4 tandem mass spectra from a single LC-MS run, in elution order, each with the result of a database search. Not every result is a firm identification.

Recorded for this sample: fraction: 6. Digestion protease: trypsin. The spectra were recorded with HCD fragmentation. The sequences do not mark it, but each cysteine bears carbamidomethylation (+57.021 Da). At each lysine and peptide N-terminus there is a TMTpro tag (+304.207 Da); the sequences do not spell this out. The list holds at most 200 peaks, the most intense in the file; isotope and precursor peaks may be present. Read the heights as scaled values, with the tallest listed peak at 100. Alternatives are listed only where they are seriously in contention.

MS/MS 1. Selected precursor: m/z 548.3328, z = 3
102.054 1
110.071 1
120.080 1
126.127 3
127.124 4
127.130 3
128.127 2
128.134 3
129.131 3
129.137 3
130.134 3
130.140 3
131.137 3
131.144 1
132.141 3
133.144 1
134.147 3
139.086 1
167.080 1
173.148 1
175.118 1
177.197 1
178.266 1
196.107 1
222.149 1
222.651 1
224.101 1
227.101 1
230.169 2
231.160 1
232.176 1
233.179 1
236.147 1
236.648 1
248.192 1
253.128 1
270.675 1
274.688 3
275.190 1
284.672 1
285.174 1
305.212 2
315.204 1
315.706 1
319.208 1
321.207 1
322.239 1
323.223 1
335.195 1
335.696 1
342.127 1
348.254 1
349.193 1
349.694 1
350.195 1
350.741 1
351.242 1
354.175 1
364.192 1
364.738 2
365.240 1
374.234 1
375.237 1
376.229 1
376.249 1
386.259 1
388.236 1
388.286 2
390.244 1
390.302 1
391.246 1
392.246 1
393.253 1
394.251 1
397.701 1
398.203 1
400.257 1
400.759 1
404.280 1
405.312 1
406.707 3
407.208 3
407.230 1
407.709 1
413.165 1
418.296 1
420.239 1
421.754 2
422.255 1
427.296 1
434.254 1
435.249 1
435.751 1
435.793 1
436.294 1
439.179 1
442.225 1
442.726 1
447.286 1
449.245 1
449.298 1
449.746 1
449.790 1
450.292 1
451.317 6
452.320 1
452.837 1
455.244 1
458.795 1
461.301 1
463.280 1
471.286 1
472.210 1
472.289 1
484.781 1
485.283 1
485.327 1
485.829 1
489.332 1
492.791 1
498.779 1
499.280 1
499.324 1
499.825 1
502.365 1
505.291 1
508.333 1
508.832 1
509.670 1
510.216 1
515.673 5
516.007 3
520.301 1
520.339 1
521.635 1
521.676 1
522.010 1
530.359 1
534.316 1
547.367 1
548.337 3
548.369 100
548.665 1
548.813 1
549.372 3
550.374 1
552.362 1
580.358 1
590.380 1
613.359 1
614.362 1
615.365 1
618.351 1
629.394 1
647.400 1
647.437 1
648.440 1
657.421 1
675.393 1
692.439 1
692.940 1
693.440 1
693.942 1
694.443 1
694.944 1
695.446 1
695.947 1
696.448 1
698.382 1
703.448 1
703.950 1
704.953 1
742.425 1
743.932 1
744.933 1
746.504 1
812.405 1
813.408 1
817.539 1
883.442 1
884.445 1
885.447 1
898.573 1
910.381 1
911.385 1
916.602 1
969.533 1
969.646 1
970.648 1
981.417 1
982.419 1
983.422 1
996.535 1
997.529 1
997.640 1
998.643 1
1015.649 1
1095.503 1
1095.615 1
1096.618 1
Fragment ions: 451.317 -> y1, 274.688 -> y2^2, 647.437 -> y3, 746.504 -> y4, 817.539 -> y5, 916.602 -> y6, 231.160 -> b1^2, 364.192 -> b3^2, 449.245 -> b5^2, 498.779 -> b6^2, 1095.615 -> b7, 530.359 -> y2-H2O, 315.204 -> b3-H3PO4^2, 364.738 -> b4-H3PO4^2, 400.257 -> b5-H3PO4^2, 898.573 -> b6-H3PO4, 449.790 -> b6-H3PO4^2, 997.640 -> b7-H3PO4, 499.324 -> b7-H3PO4^2, 515.673 -> parent-H3PO4^3, 305.212 -> whole tag, 126.127 -> reporter ion, 127.124 -> reporter ion, 127.130 -> reporter ion, 128.127 -> reporter ion, 128.134 -> reporter ion, 129.131 -> reporter ion, 129.137 -> reporter ion, 130.134 -> reporter ion, 130.140 -> reporter ion, 131.137 -> reporter ion, 131.144 -> reporter ion, 132.141 -> reporter ion, 133.144 -> reporter ion, 134.147 -> reporter ion, 275.190 -> y2^2 isotope, 315.706 -> b3-H3PO4^2 isotope, 365.240 -> b4-H3PO4^2 isotope, 400.759 -> b5-H3PO4^2 isotope, 449.746 -> b5^2 isotope, 450.292 -> b6-H3PO4^2 isotope, 452.320 -> y1 isotope, 499.280 -> b6^2 isotope, 499.825 -> b7-H3PO4^2 isotope, 516.007 -> parent-H3PO4^3 isotope, 648.440 -> y3 isotope, 998.643 -> b7-H3PO4 isotope, 1096.618 -> b7 isotope
Suggested sequence: RVS[+79.9663]VAVVPK
How sure: 0.98
Chemical formula: C59[13C]14H130N15[15N]4O20P
Backbone bonds with an ion: 7 of 8
Observed mass: 1641.977 Da

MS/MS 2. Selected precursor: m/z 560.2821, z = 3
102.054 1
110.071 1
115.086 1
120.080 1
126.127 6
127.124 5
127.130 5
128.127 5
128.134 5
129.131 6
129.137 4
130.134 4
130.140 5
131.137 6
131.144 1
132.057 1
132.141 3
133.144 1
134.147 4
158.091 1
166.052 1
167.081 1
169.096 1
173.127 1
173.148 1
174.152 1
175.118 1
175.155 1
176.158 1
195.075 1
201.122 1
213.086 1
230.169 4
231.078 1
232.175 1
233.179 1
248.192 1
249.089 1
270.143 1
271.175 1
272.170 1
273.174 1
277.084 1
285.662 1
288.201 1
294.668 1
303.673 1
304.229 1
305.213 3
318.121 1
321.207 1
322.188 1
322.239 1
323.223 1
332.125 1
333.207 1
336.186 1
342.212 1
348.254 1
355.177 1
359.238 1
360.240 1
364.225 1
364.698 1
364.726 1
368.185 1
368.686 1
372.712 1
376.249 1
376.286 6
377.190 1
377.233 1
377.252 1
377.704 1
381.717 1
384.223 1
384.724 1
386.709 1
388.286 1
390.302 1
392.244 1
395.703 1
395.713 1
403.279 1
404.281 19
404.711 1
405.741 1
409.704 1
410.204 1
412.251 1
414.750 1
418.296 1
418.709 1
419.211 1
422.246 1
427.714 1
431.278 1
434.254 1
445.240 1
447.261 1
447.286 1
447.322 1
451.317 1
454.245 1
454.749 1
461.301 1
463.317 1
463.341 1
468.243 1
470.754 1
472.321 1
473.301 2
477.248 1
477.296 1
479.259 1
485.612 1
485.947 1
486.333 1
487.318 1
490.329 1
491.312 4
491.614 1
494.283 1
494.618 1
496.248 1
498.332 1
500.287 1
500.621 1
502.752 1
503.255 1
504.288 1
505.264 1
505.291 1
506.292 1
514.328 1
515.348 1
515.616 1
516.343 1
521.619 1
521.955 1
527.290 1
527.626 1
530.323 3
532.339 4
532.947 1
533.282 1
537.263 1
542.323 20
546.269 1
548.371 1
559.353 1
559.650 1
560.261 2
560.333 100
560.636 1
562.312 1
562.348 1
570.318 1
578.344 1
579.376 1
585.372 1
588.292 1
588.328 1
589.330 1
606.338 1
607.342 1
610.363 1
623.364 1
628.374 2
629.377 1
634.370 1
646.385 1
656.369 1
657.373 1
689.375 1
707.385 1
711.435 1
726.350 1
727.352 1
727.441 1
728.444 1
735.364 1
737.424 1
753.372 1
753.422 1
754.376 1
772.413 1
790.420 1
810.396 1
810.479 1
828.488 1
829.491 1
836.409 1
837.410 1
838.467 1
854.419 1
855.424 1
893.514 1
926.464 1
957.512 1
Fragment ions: 175.118 -> y1, 288.201 -> y2, 359.238 -> y3, 472.321 -> y4, 726.350 -> y6, 926.464 -> y8, 376.249 -> b1, 505.291 -> b2, 606.338 -> b3, 753.372 -> b4, 854.419 -> b5, 158.091 -> y1-NH3, 271.175 -> y2-NH3, 342.212 -> y3-NH3, 542.323 -> y5-NH3, 628.374 -> y6-H3PO4, 727.441 -> y7-H3PO4, 364.225 -> y7-H3PO4^2, 828.488 -> y8-H3PO4, 414.750 -> y8-H3PO4^2, 588.328 -> b3-H2O, 689.375 -> b4-CH4SO, 735.364 -> b4-H2O, 790.420 -> b5-CH4SO, 836.409 -> b5-H2O, 348.254 -> a1, 477.296 -> a2, 578.344 -> a3, 527.626 -> parent-H3PO4^3, 102.054 -> immonium E, 305.213 -> whole tag, 126.127 -> reporter ion, 127.124 -> reporter ion, 127.130 -> reporter ion, 128.127 -> reporter ion, 128.134 -> reporter ion, 129.131 -> reporter ion, 129.137 -> reporter ion, 130.134 -> reporter ion, 130.140 -> reporter ion, 131.137 -> reporter ion, 131.144 -> reporter ion, 132.141 -> reporter ion, 133.144 -> reporter ion, 134.147 -> reporter ion, 360.240 -> y3 isotope, 364.726 -> y7-H3PO4^2 isotope, 506.292 -> b2 isotope, 589.330 -> b3-H2O isotope, 607.342 -> b3 isotope, 629.377 -> y6-H3PO4 isotope, 727.352 -> y6 isotope, 728.444 -> y7-H3PO4 isotope, 754.376 -> b4 isotope, 829.491 -> y8-H3PO4 isotope, 837.410 -> b5-H2O isotope, 855.424 -> b5 isotope
Suggested sequence: AETM[+15.9949]TVS[+79.9663]SLAIR
How sure: 0.55
Alternative assignments: AETM[+15.9949]TVSS[+79.9663]LAIR (0.45)
Observed mass: 1677.824 Da

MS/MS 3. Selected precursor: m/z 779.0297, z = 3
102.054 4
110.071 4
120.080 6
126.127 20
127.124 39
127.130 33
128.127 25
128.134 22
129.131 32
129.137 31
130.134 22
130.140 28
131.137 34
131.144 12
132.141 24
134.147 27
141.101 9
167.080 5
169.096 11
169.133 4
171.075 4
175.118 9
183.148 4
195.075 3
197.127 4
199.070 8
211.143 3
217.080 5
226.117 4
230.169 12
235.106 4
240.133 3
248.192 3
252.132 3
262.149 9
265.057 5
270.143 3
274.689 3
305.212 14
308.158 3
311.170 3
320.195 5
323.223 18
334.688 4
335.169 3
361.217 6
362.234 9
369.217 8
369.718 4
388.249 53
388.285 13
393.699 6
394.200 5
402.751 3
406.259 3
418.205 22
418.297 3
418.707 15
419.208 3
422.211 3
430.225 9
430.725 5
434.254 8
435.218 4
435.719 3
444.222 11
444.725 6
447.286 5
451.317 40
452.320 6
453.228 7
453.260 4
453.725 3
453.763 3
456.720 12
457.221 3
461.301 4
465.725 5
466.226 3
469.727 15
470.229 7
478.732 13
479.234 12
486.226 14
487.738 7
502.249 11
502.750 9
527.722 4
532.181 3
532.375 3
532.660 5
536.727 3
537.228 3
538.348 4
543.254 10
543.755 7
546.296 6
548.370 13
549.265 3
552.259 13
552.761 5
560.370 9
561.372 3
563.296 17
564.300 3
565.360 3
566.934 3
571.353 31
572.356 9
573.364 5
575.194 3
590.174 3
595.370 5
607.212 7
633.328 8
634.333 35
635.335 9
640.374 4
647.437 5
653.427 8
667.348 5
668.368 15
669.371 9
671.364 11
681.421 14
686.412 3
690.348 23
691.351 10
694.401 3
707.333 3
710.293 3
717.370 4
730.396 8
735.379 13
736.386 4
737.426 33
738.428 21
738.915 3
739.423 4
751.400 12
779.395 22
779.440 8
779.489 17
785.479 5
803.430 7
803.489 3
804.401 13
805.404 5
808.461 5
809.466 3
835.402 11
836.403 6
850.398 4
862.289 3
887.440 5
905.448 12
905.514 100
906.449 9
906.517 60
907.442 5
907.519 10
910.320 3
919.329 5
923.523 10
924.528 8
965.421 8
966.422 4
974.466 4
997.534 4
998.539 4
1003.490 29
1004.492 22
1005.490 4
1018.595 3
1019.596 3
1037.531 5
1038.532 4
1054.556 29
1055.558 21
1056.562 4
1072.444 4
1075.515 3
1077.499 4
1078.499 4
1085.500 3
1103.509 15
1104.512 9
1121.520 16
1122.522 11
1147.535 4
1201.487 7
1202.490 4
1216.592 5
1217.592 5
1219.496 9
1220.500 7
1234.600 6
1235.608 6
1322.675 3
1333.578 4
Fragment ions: 175.118 -> y1, 262.149 -> y2, 361.217 -> y3, 571.353 -> y5, 835.402 -> y7, 418.205 -> y7^2, 1003.490 -> y9, 502.249 -> y9^2, 434.254 -> b1, 563.296 -> b2, 634.333 -> b3, 735.379 -> b4, 1219.496 -> b8, 640.374 -> y6-H3PO4, 737.426 -> y7-H3PO4, 369.217 -> y7-H3PO4^2, 808.461 -> y8-H3PO4, 905.514 -> y9-H3PO4, 453.260 -> y9-H3PO4^2, 1018.595 -> y10-H3PO4, 668.368 -> y13-H3PO4^2, 717.370 -> b4-H2O, 804.401 -> b5-H3PO4, 905.448 -> b6-H3PO4, 1072.444 -> b7-H2O, 1121.520 -> b8-H3PO4, 1201.487 -> b8-H2O, 1234.600 -> b9-H3PO4, 406.259 -> a1, 141.101 -> internal-PA-CO, 169.096 -> internal-PA, 183.148 -> internal-IP-CO, 199.070 -> internal-SE-H2O, 211.143 -> internal-IP, 217.080 -> internal-SE, 265.057 -> internal-PS[+79.9663], 102.054 -> immonium E, 305.212 -> whole tag, 126.127 -> reporter ion, 127.124 -> reporter ion, 127.130 -> reporter ion, 128.127 -> reporter ion, 128.134 -> reporter ion, 129.131 -> reporter ion, 129.137 -> reporter ion, 130.134 -> reporter ion, 130.140 -> reporter ion, 131.137 -> reporter ion, 131.144 -> reporter ion, 132.141 -> reporter ion, 134.147 -> reporter ion, 369.718 -> y7-H3PO4^2 isotope, 418.707 -> y7^2 isotope, 419.208 -> y7^2 2nd isotope, 453.763 -> y9-H3PO4^2 isotope, 502.750 -> y9^2 isotope, 564.300 -> b2 isotope, 572.356 -> y5 isotope, 573.364 -> y5 2nd isotope, 635.335 -> b3 isotope, 736.386 -> b4 isotope, 738.428 -> y7-H3PO4 isotope, 805.404 -> b5-H3PO4 isotope, 809.466 -> y8-H3PO4 isotope, 836.403 -> y7 isotope, 906.449 -> b6-H3PO4 isotope, 906.517 -> y9-H3PO4 isotope, 907.519 -> y9-H3PO4 2nd isotope, 1004.492 -> y9 isotope, 1005.490 -> y9 2nd isotope, 1019.596 -> y10-H3PO4 isotope, 1122.522 -> b8-H3PO4 isotope, 1202.490 -> b8-H2O isotope, 1220.500 -> b8 isotope, 1235.608 -> b9-H3PO4 isotope
Suggested sequence: EEATS[+79.9663]TSEIPAPS[+79.9663]PIVSR
How sure: 0.80
Alternative assignments: EEATST[+79.9663]SEIPAPS[+79.9663]PIVSR (0.15)
Observed mass: 2334.067 Da

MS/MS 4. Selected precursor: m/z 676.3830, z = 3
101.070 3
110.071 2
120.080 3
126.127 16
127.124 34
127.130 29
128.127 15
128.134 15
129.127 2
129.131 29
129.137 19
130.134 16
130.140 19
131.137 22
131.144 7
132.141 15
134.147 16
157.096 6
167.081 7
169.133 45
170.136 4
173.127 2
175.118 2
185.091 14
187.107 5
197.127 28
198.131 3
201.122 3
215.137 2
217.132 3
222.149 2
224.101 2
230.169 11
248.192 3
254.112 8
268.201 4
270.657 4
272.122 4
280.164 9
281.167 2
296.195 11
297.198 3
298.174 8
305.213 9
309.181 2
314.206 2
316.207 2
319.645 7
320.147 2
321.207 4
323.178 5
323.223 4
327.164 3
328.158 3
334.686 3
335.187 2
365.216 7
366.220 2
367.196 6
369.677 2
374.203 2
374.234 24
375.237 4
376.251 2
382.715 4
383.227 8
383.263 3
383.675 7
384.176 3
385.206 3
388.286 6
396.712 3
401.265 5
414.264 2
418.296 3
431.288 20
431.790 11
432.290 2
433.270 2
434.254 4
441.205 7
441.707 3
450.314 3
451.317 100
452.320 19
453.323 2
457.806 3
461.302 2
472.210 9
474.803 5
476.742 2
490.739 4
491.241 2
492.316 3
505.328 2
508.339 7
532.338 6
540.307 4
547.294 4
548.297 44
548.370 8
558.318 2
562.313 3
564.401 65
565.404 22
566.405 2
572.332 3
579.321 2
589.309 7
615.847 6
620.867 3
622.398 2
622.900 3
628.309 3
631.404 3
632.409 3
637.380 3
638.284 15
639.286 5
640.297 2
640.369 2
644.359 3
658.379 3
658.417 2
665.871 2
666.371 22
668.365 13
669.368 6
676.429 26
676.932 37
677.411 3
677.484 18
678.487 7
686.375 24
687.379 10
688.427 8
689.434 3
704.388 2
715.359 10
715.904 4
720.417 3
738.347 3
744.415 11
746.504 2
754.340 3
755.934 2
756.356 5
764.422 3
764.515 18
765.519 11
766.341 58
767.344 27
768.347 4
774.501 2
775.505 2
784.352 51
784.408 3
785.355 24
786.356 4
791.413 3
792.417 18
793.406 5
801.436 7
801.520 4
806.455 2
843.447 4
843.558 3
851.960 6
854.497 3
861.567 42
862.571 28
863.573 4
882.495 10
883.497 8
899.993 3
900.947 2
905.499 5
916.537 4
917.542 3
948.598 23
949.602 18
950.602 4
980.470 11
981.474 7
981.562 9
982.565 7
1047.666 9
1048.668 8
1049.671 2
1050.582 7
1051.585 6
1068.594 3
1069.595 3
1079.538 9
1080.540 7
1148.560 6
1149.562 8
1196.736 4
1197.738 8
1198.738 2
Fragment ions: 451.317 -> y1, 564.401 -> y2, 764.515 -> y4, 861.567 -> y5, 431.288 -> y5^2, 948.598 -> y6, 474.803 -> y6^2, 1047.666 -> y7, 622.398 -> y9^2, 472.210 -> b1, 784.352 -> b4, 980.470 -> b6, 1079.538 -> b7, 746.504 -> y4-H2O, 843.558 -> y5-H2O, 558.318 -> b3-H3PO4, 638.284 -> b3-H2O, 686.375 -> b4-H3PO4, 766.341 -> b4-H2O, 882.495 -> b6-H3PO4, 981.562 -> b7-H3PO4, 1068.594 -> b8-H3PO4, 1148.560 -> b8-H2O, 756.356 -> a4, 157.096 -> internal-PS-CO, 167.081 -> internal-PS-H2O, 169.133 -> internal-PV-CO, 173.127 -> internal-SL-CO, 185.091 -> internal-PS, 187.107 -> internal-VS, 197.127 -> internal-PV, 201.122 -> internal-SL, 254.112 -> internal-SPS-H2O, 272.122 -> internal-SPS, 280.164 -> internal-PSL-H2O, 296.195 -> internal-PVV, 298.174 -> internal-PSL, 314.206 -> internal-SLI, 383.227 -> internal-PVVS, 385.206 -> internal-SPSL, 101.070 -> immonium Q, 305.213 -> whole tag, 126.127 -> reporter ion, 127.124 -> reporter ion, 127.130 -> reporter ion, 128.127 -> reporter ion, 128.134 -> reporter ion, 129.127 -> reporter ion, 129.131 -> reporter ion, 129.137 -> reporter ion, 130.134 -> reporter ion, 130.140 -> reporter ion, 131.137 -> reporter ion, 131.144 -> reporter ion, 132.141 -> reporter ion, 134.147 -> reporter ion, 170.136 -> internal-PV-CO isotope, 198.131 -> internal-PV isotope, 281.167 -> internal-PSL-H2O isotope, 297.198 -> internal-PVV isotope, 431.790 -> y5^2 isotope, 432.290 -> y5^2 2nd isotope, 452.320 -> y1 isotope, 453.323 -> y1 2nd isotope, 565.404 -> y2 isotope, 566.405 -> y2 2nd isotope, 639.286 -> b3-H2O isotope, 687.379 -> b4-H3PO4 isotope, 765.519 -> y4 isotope, 767.344 -> b4-H2O isotope, 768.347 -> b4-H2O 2nd isotope, 785.355 -> b4 isotope, 786.356 -> b4 2nd isotope, 862.571 -> y5 isotope, 863.573 -> y5 2nd isotope, 883.497 -> b6-H3PO4 isotope, 949.602 -> y6 isotope, 950.602 -> y6 2nd isotope, 981.474 -> b6 isotope, 982.565 -> b7-H3PO4 isotope, 1048.668 -> y7 isotope, 1049.671 -> y7 2nd isotope, 1069.595 -> b8-H3PO4 isotope, 1080.540 -> b7 isotope, 1149.562 -> b8-H2O isotope
Suggested sequence: S[+79.9663]PSQPVVSPSLIK
How sure: 0.99
Chemical formula: C76[13C]14H154N17[15N]4O28P
Backbone bonds with an ion: 8 of 12
Observed mass: 2026.127 Da